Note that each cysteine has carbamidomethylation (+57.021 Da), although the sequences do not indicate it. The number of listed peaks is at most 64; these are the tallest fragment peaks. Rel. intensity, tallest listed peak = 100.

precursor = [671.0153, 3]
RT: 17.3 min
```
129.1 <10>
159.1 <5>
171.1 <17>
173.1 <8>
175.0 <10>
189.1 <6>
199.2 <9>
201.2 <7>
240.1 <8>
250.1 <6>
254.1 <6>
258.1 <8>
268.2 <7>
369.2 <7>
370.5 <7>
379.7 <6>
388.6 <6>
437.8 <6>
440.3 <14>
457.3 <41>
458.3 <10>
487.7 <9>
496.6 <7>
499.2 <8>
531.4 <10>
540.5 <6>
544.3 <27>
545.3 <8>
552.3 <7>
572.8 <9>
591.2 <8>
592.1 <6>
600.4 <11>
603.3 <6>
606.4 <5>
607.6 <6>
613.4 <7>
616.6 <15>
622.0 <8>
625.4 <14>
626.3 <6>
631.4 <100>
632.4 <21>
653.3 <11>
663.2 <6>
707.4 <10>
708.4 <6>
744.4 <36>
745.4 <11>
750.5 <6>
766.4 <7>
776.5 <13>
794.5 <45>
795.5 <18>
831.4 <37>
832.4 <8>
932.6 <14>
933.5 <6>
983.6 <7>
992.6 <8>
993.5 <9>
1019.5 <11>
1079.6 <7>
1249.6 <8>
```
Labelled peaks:
mz,ion
175.0,y1
457.3,y4
544.3,y5
631.4,y6
744.4,y7
831.4,y8
932.6,y9
1019.5,y10
653.3,y13²⁺
254.1,b2
606.4,b6
707.4,b7
794.5,b8
992.6,b10
1079.6,b11
540.5,b11²⁺
440.3,y4-NH3
613.4,y6-H2O
600.4,y12-H2O²⁺
776.5,b8-H2O
487.7,b10-H2O²⁺
531.4,b11-H2O²⁺
1249.6,b13-H2O
625.4,b13-H2O²⁺
129.1,a1
766.4,a8
458.3,y4 isotope
545.3,y5 isotope
632.4,y6 isotope
745.4,y7 isotope
795.5,b8 isotope
832.4,y8 isotope
933.5,y9 isotope
First choice: RPPGPTTSPTSTSLSSPGQR - very strong
Monoisotopic mass: 2010.0130 Da
Error: +5.5 ppm
Bond coverage: 12 of 19
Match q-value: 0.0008
Measured neutral mass: 2010.024 Da

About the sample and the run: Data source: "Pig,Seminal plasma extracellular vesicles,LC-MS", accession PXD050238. The origin of the sample is Sus scrofa domesticus. Recorded for this sample: strain: Yorkshire; material: seminal plasma extracellular vesicles; extract: ultracentrifugation-isolated vesicles, urea lysis, FASP trypsin digest. The protease used was trypsin. For these measurements the instrument was Orbitrap Fusion and fragmentation was done by HCD. The fragment scans are low resolution (about ±0.5 m/z).